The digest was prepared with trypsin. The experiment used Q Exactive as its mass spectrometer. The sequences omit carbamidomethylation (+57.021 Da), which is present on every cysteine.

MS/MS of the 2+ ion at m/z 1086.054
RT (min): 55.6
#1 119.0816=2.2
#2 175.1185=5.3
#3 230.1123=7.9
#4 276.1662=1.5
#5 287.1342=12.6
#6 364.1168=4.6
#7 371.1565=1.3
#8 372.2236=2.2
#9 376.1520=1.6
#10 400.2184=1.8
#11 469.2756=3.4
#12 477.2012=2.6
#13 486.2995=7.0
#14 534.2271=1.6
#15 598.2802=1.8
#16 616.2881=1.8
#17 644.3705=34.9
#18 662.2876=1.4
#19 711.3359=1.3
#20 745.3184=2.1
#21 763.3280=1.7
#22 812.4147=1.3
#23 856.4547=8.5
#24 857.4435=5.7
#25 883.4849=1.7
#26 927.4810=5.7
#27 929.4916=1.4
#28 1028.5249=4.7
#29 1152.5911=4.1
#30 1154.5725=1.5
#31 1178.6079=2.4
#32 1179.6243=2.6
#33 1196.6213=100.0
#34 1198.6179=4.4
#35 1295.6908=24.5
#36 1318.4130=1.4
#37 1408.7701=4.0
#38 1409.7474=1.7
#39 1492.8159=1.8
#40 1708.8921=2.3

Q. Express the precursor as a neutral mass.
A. Computed: 2170.093 Da. Method: (m/z − 1.00728) × 2.

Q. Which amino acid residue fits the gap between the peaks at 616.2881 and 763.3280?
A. It works out to 147.0399, which fits methionine (M) with oxidation (residue mass 147.0354).

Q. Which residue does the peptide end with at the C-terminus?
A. Arginine, written R.

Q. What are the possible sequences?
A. TQGLTDM(+15.99)IVPATAPDGTPITR, 99%

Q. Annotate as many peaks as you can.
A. 175.1185 -> y1 | 276.1662 -> y2 | 486.2995 -> y4 | 644.3705 -> y6 | 856.4547 -> y8 | 927.4810 -> y9 | 1028.5249 -> y10 | 1196.6213 -> y12 | 1295.6908 -> y13 | 1408.7701 -> y14 | 230.1123 -> b2 | 287.1342 -> b3 | 400.2184 -> b4 | 616.2881 -> b6 | 763.3280 -> b7 | 372.2236 -> y3-NH3 | 469.2756 -> y4-NH3 | 1178.6079 -> y12-H2O | 598.2802 -> b6-H2O | 745.3184 -> b7-H2O | 812.4147 -> b8-CH4SO | 364.1168 -> internal TDM(+15.99) | 371.1565 -> internal PDGT | 376.1520 -> internal DM(+15.99)I | 477.2012 -> internal LTDM(+15.99)

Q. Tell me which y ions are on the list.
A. y1, y2, y4, y6, y8, y9, y10, y12, y13 and y14.